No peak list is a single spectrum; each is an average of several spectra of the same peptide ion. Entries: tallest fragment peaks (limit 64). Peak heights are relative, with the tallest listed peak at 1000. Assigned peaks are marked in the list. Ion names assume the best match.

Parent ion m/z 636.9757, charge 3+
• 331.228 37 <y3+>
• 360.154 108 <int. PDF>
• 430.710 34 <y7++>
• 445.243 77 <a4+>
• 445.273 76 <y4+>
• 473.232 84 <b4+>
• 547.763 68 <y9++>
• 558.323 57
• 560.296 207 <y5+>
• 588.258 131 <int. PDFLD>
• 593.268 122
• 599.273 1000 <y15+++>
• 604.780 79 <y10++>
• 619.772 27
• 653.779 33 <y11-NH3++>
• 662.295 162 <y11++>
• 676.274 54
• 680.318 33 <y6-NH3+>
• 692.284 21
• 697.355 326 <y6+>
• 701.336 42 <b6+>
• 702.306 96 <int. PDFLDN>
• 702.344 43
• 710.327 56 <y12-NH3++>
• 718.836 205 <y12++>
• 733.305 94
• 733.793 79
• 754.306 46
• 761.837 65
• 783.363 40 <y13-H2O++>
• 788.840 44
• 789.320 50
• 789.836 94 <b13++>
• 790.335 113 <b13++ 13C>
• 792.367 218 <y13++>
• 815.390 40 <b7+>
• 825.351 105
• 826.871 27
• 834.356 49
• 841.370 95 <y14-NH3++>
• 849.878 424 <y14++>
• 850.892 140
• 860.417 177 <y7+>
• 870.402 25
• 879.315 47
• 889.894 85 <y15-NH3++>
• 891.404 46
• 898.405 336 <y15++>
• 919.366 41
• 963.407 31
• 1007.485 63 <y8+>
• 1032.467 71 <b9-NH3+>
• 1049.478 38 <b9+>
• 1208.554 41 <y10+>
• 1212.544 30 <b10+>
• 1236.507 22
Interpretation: IPDFLDNSFYHN[Deamidated]NLAK
How sure: likely, 75%
Lower-ranked matches: IPDFLDNSFYHNN[Deamidated]LAK - long shot, 25%
The site of the modification is ambiguous.

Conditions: Sample: Zea mays. Precursor fragmentation: CID.